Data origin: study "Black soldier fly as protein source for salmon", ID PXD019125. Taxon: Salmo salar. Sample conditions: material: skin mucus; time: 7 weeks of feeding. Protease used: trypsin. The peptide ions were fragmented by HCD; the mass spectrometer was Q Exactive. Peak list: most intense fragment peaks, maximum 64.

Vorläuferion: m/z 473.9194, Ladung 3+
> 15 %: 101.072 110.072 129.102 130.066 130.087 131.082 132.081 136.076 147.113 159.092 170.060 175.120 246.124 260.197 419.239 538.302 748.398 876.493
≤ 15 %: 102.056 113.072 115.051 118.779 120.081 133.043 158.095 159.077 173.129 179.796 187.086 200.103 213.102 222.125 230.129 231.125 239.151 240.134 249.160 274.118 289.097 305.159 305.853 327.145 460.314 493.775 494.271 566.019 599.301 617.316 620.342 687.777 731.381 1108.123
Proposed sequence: ASWAQKQC(cam)SIIK (0.99)
Calculated monoisotopic mass: 1418.7340 Da
Mass error: +1.7 ppm
Matched intensity: 62%
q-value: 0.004
Protein: Mucin-5AC (LOC106587462, A0ABM3E1Z7)
Residues: 1072-1083
Order not shown by the fragments: A1-S2, A4-Q5, S9-I10
Labelled peaks:
101.072 → immonium Q
129.102 → y1-H2O
130.087 → y1-NH3
131.082 → a2
133.043 → immonium C(cam)
147.113 → y1
159.077 → b2
159.092 → immonium W
200.103 → int(AQ)
246.124 → int(SW-CO)
260.197 → y2
274.118 → int(SW)
289.097 → int(QC(cam))
327.145 → b3-H2O
460.314 → y4
493.775 → y8-H2O^2
494.271 → y8-NH3^2
538.302 → y9^2
620.342 → y5
731.381 → y6-NH3
748.398 → y6
876.493 → y7